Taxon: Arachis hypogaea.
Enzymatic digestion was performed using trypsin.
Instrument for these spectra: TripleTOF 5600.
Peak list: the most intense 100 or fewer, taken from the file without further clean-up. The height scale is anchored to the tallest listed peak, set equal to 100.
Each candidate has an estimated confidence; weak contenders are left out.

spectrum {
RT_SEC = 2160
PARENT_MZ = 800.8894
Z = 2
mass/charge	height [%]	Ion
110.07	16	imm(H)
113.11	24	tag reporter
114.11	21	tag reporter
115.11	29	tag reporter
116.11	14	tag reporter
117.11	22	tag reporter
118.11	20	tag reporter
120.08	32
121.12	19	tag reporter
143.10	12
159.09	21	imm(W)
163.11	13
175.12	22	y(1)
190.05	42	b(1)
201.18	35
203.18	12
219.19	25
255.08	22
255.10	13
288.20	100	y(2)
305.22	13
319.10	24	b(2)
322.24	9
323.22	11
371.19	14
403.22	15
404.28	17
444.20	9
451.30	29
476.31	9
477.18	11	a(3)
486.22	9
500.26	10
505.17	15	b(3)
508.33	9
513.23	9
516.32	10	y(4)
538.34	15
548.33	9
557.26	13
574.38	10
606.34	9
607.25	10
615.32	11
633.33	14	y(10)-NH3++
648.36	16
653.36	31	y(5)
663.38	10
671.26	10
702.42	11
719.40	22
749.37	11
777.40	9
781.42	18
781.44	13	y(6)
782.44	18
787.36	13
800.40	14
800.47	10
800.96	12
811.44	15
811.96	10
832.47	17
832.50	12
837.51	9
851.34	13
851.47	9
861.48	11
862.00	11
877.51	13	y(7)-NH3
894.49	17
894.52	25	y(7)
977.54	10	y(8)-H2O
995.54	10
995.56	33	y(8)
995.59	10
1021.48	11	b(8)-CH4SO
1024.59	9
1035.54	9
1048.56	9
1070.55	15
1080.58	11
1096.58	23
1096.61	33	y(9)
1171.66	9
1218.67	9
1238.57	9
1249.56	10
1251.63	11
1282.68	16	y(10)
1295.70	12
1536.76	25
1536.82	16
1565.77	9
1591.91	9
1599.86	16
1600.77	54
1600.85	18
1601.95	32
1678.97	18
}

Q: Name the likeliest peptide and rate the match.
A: (+42.01)-M(+15.99)EWTTLQHLDLR (99%)

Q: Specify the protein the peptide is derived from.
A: Uncharacterized protein (Ahy_Scaffold1g106888, A0A444WSZ1), residues 1 to 12; the same sequence is also encoded elsewhere (other genes: 1).

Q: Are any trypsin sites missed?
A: No site was missed.